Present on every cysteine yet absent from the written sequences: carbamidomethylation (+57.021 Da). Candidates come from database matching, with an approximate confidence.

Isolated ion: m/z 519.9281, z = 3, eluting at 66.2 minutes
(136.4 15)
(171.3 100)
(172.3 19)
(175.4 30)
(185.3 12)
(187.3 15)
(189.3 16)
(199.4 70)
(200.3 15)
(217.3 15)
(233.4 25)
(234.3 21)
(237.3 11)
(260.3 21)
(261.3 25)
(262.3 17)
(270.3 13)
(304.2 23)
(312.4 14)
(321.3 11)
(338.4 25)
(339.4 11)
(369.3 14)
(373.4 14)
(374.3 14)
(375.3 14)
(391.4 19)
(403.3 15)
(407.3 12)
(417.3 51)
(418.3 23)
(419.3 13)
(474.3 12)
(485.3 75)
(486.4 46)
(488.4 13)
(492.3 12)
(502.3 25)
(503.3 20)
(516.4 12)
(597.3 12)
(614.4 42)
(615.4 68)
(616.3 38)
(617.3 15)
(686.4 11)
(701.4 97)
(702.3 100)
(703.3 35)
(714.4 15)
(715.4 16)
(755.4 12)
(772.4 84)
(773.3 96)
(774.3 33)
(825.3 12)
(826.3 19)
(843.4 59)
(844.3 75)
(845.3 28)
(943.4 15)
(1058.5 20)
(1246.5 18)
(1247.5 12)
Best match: VVIGMDVAASEFYR via the M+1 peak (prob. 75%)
Marked peaks:
(136.4 15) = imm. Y
(171.3 100) = a2
(172.3 19) = ?
(175.4 30) = y1
(185.3 12) = ?
(187.3 15) = ?
(189.3 16) = ?
(199.4 70) = b2
(200.3 15) = ?
(217.3 15) = ?
(233.4 25) = ?
(234.3 21) = ?
(237.3 11) = ?
(260.3 21) = ?
(261.3 25) = ?
(262.3 17) = ?
(270.3 13) = ?
(304.2 23) = ?
(312.4 14) = b3
(321.3 11) = y2-NH3
(338.4 25) = y2
(339.4 11) = ?
(369.3 14) = b4
(373.4 14) = ?
(374.3 14) = ?
(375.3 14) = ?
(391.4 19) = ?
(403.3 15) = ?
(407.3 12) = ?
(417.3 51) = ?
(418.3 23) = ?
(419.3 13) = ?
(474.3 12) = ?
(485.3 75) = y3
(486.4 46) = ?
(488.4 13) = ?
(492.3 12) = ?
(502.3 25) = ?
(503.3 20) = ?
(516.4 12) = ?
(597.3 12) = b6-H2O or y4-NH3
(614.4 42) = y4
(615.4 68) = b6
(616.3 38) = ?
(617.3 15) = ?
(686.4 11) = ?
(701.4 97) = y5
(702.3 100) = ?
(703.3 35) = ?
(714.4 15) = b7
(715.4 16) = ?
(755.4 12) = y6-NH3
(772.4 84) = y6
(773.3 96) = ?
(774.3 33) = ?
(825.3 12) = ?
(826.3 19) = ?
(843.4 59) = y7
(844.3 75) = ?
(845.3 28) = ?
(943.4 15) = b10
(1058.5 20) = ?
(1246.5 18) = ?
(1247.5 12) = ?

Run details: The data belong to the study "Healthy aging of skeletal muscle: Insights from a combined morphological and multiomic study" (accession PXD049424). Sample source (organism): Homo sapiens. Sample details: material: skeletal muscle biopsy; clinical group: healthy (no neuromuscular disorder); extract: whole tissue protein lysate, tryptic digest. Peptides were produced with trypsin as the protease. Tandem mass spectra were obtained on Orbitrap Fusion Lumos by means of HCD fragmentation. Fragment tolerance: 0.5 m/z.